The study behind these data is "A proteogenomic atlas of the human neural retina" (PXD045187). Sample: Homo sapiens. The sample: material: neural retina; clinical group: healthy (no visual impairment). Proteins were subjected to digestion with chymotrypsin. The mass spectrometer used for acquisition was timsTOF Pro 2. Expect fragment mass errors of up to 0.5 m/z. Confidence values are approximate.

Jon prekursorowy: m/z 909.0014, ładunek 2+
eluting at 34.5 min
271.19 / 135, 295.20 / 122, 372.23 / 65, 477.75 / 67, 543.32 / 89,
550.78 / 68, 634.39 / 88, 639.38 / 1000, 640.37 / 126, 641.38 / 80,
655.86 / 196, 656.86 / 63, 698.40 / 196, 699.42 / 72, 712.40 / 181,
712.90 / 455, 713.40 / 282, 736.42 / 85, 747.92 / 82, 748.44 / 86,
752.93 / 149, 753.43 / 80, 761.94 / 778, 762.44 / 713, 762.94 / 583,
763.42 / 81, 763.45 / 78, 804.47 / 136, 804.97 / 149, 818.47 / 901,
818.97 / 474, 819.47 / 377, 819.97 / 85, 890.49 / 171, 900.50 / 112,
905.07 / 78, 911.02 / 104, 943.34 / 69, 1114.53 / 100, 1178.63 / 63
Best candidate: NRTGPLPPGPPPEIVIY - 99%
PTMs: none | Calculated monoisotopic mass: 1815.9883 Da | Error: -0.0 ppm | Bonds covered: 9 of 16 | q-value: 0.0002 | Protein: Prostaglandin reductase 1 (PTGR1, Q14914) | Protein positions: 246-262 | Organism: Homo sapiens | Neutral mass: 1815.988 Da | Residues the ladder does not order: N1-R2, G4-L6, P8-G9, P10-E13
Fragment ions: 271.19 (b2) | 295.20 (y2) | 372.23 (b3) | 639.38 (b6) | 640.37 (b6 M+1) | 655.86 (b13++) | 712.40 (b14++) | 736.42 (b7) | 761.94 (b15++) | 818.47 (b16++) | 890.49 (b9) | 1178.63 (y11)